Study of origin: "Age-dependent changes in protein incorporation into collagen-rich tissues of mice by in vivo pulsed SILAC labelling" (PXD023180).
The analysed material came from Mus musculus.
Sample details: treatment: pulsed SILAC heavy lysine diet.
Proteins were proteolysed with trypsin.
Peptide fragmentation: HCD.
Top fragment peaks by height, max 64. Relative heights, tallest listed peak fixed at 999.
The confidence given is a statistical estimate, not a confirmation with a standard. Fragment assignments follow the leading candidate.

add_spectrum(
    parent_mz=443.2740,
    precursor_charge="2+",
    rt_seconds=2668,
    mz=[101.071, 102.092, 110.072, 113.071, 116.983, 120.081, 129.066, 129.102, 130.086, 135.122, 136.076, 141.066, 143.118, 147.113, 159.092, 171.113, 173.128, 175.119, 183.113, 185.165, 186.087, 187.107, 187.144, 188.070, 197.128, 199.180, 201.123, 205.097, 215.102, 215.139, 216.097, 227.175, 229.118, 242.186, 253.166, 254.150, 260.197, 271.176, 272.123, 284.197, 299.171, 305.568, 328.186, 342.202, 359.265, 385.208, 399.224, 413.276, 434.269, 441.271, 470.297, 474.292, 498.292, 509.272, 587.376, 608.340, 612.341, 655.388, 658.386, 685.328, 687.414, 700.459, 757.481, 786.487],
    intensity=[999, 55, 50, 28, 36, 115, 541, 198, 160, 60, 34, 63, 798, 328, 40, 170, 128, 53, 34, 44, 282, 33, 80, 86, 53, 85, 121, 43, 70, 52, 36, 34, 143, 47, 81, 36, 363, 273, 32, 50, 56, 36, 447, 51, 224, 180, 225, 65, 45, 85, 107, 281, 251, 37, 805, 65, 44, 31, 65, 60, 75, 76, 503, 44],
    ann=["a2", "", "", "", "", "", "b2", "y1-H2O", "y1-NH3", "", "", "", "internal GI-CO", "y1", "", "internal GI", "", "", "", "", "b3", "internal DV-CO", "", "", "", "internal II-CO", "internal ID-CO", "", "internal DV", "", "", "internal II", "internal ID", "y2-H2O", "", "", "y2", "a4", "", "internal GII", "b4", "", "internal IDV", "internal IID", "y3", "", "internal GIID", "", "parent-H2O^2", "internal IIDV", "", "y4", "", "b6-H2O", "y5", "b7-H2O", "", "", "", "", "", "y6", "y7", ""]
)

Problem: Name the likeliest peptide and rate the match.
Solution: GAGIIDVIK, 0.99

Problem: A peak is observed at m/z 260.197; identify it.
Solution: For m/z 260.197, the assignment is y2: the last 2 residues (IK), charge 1+.

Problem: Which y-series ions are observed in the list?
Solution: y1, y2, y3, y4, y5, y6 and y7.

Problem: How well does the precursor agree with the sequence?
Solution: Theoretical m/z = 443.2738, thus error = +0.4 ppm.